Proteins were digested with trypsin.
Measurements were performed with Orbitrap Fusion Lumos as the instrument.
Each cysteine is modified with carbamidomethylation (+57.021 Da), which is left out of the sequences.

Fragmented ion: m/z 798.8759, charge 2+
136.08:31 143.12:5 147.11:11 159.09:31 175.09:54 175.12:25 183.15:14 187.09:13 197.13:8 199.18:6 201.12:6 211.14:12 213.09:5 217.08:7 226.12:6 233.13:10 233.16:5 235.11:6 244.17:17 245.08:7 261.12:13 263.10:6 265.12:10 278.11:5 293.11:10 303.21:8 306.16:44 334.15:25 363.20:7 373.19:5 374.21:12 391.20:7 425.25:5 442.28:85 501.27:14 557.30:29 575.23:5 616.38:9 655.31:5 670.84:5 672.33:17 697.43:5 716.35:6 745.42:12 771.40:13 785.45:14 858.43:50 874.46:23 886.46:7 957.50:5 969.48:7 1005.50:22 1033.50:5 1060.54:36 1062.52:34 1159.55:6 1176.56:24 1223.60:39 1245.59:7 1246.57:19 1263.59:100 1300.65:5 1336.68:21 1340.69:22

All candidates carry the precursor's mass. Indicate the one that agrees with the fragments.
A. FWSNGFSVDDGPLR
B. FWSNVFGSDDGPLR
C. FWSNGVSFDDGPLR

Candidate A, FWSNGFSVDDGPLR.

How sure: 99%
Assignments:
- y_1, 175.12
- y_4, 442.28
- y_5, 557.30
- y_6, 672.33
- y_7, 771.40
- y_8, 858.43
- y_9, 1005.50
- y_10, 1062.52
- y_11, 1176.56
- y_12, 1263.59
- b_2, 334.15
- y_4-NH3, 425.25
- y_6-NH3, 655.31
- y_11-NH3, 1159.55
- y_12-H2O, 1245.59
- y_12-NH3, 1246.57
- b_5-NH3, 575.23
- a_2, 306.16
- int(PL-CO), 183.15
- int(PL), 211.14
- int(FS), 235.11
- int(GFSV), 391.20
- imm(W), 159.09